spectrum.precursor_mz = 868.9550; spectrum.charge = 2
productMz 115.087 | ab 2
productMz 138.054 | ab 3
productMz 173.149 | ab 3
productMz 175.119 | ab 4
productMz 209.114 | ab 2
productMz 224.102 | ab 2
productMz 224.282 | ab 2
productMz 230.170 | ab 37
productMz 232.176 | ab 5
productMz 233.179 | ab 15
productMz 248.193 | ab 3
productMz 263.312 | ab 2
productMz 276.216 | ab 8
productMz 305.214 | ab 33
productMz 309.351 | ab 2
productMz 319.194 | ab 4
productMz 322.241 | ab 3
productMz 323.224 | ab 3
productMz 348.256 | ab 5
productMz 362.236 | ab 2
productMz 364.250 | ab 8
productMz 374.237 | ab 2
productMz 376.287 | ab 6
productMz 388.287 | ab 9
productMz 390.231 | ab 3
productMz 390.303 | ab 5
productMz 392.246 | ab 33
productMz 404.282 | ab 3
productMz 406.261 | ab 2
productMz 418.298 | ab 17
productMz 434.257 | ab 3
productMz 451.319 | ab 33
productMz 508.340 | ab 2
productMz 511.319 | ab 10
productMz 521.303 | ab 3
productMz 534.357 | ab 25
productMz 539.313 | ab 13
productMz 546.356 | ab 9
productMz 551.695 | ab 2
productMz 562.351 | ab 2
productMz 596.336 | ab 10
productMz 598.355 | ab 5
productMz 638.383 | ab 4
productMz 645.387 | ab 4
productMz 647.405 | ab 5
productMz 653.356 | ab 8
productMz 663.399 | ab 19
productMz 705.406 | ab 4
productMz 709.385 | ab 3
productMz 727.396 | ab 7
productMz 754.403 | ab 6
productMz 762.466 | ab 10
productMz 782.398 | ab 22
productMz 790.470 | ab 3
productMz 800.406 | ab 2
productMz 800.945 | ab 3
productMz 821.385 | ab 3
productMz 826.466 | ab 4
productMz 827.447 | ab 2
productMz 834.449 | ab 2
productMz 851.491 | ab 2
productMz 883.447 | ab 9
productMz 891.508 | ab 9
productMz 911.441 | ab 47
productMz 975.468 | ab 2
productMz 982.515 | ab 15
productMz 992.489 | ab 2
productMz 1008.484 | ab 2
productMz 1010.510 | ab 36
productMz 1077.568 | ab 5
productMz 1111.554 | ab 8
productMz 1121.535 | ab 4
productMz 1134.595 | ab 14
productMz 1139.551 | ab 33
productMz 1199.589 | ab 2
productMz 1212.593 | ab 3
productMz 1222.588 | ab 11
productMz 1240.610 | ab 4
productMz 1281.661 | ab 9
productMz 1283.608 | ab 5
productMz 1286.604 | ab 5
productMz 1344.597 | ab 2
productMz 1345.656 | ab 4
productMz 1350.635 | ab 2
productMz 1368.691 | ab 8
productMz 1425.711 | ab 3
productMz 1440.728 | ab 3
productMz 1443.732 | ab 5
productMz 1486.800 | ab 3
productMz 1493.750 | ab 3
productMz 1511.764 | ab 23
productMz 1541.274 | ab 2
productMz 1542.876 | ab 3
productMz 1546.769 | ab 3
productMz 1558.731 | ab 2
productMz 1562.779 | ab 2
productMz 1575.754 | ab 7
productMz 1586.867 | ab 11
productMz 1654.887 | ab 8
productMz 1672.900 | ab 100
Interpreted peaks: y(1) 451.319; y(2) 598.355; y(3) 727.396; y(4) 826.466; y(9) 1345.656; b(1) 392.246; b(2) 539.313; b(3) 596.336; b(4) 653.356; b(5) 782.398; b(6) 911.441; b(7) 1010.510; b(8) 1139.551; y(2)-CH4SO 534.357; y(3)-CH4SO 663.399; y(3)-H2O 709.385; y(4)-CH4SO 762.466; y(5)-CH4SO 891.508; y(7)-CH4SO 1077.568; y(8)-CH4SO 1134.595; y(9)-CH4SO 1281.661; b(2)-H2O 521.303; b(8)-H2O 1121.535; b(9)-CH4SO 1222.588; a(1) 364.250; a(2) 511.319; a(5) 754.403; a(6) 883.447; a(7) 982.515; a(8) 1111.554; cleaved tag 305.214
Ranking:
- [TMTpro]-SFGGEEVEM[Oxidation]K[TMTpro] (confidence 0.99)
Elemental formula: C63[13C]14H123N13[15N]4O25S | Theoretical neutral mass: 1735.8948 Da | Bond coverage: 9 of 9 | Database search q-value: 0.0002 | Protein: Rhophilin-2 (Rhpn2, Q8BWR8) | Location: 580-589 | Taxon: Mus musculus | Order not fixed by the main ion series: none

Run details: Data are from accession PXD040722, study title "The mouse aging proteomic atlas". Derived from Mus musculus. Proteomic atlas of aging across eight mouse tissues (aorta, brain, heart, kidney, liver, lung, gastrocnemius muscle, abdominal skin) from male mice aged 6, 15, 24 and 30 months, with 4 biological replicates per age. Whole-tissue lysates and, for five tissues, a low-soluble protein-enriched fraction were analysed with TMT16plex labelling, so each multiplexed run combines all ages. Experimental condition: strain: C57BL/6J; genotype: wild type; mixed in run: ages 6, 15, 24 and 30 months. Cleavage enzyme: trypsin. Source instrument: Orbitrap Fusion Lumos.